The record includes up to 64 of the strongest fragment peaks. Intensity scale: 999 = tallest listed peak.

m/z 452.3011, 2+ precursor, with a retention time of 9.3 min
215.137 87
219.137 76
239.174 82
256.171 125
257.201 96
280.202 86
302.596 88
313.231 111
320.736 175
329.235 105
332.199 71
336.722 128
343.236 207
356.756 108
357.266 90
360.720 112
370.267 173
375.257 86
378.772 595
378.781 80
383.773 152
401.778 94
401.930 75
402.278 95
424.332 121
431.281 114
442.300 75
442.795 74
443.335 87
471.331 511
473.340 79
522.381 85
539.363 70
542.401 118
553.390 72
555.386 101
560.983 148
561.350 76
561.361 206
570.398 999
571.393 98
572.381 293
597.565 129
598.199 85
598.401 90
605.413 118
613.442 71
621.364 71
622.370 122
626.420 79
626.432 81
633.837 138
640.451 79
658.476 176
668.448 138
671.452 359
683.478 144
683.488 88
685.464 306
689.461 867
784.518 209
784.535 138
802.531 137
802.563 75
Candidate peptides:
  TLKKTLVT (firm, 99%)
Molecular formula: C41H78N10O12; Calculated mass: 902.5801 Da; Share of listed intensity explained: 38%; Species: Mus musculus; Measured neutral mass: 902.588 Da
Fragment matches:
215.137,b2
219.137,y2
336.722,y6-NH3 2+
343.236,b3
383.773,b7-H2O 2+
401.778,y7 2+
402.278,y7 2+ isotope
443.335,a4
471.331,b4
561.361,y5
572.381,b5
668.448,b6-NH3
671.452,y6-H2O
685.464,b6
689.461,y6
784.535,b7
802.531,y7

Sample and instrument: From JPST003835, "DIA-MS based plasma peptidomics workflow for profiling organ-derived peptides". This sample is of Mus musculus origin. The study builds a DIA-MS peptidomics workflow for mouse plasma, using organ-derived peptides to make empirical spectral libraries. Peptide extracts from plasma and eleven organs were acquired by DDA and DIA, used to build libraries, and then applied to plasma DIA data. Experimental condition: material: liver; extract: endogenous peptide extract. The peptides were measured without protease digestion. MS instrument: timsTOF HT.